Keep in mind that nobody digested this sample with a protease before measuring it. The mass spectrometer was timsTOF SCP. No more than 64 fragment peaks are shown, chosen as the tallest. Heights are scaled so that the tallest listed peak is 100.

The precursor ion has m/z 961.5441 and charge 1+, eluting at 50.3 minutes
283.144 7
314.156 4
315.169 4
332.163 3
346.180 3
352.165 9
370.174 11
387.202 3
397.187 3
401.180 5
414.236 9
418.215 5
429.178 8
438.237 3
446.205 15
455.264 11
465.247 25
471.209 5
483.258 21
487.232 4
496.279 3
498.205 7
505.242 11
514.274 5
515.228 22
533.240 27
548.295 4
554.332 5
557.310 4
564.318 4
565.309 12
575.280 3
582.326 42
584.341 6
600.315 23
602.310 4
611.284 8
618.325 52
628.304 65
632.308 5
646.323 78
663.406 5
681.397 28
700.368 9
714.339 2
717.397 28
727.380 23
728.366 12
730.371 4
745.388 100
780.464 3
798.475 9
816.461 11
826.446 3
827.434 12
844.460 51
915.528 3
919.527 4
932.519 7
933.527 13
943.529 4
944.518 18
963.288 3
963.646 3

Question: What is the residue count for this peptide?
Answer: Residue count: 9.

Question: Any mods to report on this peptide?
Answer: No reportable modification.

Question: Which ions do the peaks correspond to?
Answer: y8 (798.475); b3 +YPA (332.163); b4 +N (446.205); b5 +S (533.240); b6 +I (646.323); b7 +V (745.388); b8 +V (844.460); y8-H2O (780.464); b4-NH3 (429.178); b5-H2O (515.228); b7-H2O (727.380); b7-NH3 (728.366); b8-H2O (826.446); b8-NH3 (827.434); a4 (418.215); a5 (505.242); a6 (618.325); a7 (717.397); a8 (816.461); precursor-H2O (943.529); precursor-NH3 (944.518); int PAN (283.144); int NSI (315.169); int PANS (370.174); int NSIV (414.236); int PANSI (483.258); int PANSIV (582.326)

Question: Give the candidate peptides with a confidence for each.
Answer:
1. YPANSIVVV | 99%

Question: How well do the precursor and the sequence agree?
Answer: That is an error of +9.1 ppm, since the calculated m/z is 961.5353.

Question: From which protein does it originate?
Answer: Membrane protein BRI3 (BRI3, O95415), residues 67 to 75.